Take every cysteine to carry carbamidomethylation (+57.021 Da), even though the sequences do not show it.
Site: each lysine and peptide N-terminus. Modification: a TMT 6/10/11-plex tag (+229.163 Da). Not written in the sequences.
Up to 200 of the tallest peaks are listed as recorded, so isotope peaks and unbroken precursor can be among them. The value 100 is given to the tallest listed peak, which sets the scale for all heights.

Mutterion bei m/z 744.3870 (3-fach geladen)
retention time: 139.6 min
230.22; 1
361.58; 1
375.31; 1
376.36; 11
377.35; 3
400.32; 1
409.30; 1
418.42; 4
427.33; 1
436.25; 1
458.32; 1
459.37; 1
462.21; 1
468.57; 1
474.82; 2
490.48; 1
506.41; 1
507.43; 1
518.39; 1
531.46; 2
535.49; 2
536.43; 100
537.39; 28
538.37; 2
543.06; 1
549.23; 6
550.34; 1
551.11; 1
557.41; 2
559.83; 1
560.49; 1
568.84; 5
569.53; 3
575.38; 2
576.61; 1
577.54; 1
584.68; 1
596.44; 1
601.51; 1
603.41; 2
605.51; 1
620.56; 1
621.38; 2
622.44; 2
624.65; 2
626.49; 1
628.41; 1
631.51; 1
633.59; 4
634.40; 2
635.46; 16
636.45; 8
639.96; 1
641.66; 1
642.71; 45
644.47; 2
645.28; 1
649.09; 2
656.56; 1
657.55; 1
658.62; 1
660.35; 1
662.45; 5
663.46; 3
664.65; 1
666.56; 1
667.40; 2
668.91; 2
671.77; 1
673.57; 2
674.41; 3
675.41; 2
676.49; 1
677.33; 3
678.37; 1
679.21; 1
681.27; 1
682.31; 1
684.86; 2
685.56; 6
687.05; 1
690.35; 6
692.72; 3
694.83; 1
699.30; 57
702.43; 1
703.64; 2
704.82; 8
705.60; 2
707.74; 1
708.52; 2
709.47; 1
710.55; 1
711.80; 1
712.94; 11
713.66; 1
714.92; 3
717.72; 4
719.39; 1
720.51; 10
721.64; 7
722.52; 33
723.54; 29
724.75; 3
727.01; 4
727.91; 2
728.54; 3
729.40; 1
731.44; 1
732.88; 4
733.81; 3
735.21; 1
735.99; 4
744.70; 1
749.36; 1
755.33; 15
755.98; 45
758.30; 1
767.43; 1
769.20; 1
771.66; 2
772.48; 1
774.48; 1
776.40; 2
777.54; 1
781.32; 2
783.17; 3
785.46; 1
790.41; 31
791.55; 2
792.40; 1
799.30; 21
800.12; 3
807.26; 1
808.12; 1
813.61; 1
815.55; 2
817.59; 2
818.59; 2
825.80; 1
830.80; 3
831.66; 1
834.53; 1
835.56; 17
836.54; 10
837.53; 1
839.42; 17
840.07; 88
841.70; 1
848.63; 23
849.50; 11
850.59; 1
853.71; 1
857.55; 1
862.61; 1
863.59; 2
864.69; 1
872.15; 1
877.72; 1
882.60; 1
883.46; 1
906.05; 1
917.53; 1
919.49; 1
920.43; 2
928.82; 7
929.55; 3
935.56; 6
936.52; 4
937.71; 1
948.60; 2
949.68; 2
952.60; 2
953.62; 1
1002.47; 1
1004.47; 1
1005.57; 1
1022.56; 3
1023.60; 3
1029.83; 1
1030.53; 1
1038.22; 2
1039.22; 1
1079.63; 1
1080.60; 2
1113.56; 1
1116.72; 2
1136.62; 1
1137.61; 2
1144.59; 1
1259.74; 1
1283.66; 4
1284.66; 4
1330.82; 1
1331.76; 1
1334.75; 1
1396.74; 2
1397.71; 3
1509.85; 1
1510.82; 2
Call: FDEVQSSGGM[Oxidation]ILSVCK
Match probability: 0.99
Alternative assignments: n/a
Modifications: oxidation on M10; Chemical formula: C90[13C]8H161N21[15N]2O31S2; Mass error: +0.6 ppm; Bonds covered: 11 of 15; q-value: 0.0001; Protein: Isoform 3 of CLIP-associating protein 2 (CLASP2, O75122-3); Position in protein: 223-238
Identified fragments:
| m/z | ion |
|---|---|
| 376.36 | y1 |
| 377.35 | b1 |
| 418.42 | y5(2+) |
| 531.46 | b8-H2O(2+) |
| 536.43 | y2 |
| 537.39 | y2 M+1 |
| 568.84 | b9(2+) |
| 635.46 | y3 |
| 636.45 | y3 M+1 |
| 642.71 | b10(2+) |
| 699.30 | b11(2+) |
| 720.51 | b4 |
| 722.52 | y4 |
| 755.33 | b12(2+) |
| 799.30 | b13(2+) |
| 817.59 | y5-H2O |
| 835.56 | y5 |
| 836.54 | y5 M+1 |
| 839.42 | b14-H2O(2+) |
| 848.63 | b5 or b14(2+) |
| 935.56 | b6 |
| 936.52 | b6 M+1 |
| 948.60 | y6 |
| 1022.56 | b7 |
| 1283.66 | b10 |

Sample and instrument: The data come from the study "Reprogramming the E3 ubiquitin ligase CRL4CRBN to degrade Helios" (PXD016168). Organism: Homo sapiens. The sample: run type: fraction series; strain: Jurkat; material: cells; health: T-cell acute lymphoblastic leukemia cell line; time: 4 hours; tmt channels: vehicle (DMSO) x3, ALV1 1 µM, ALV2 1 µM; fraction: 19. The digestion used trypsin. Fragmentation was carried out by CID, with Orbitrap Fusion Lumos as the instrument. Fragments were measured at unit resolution, so match them within 0.5 m/z.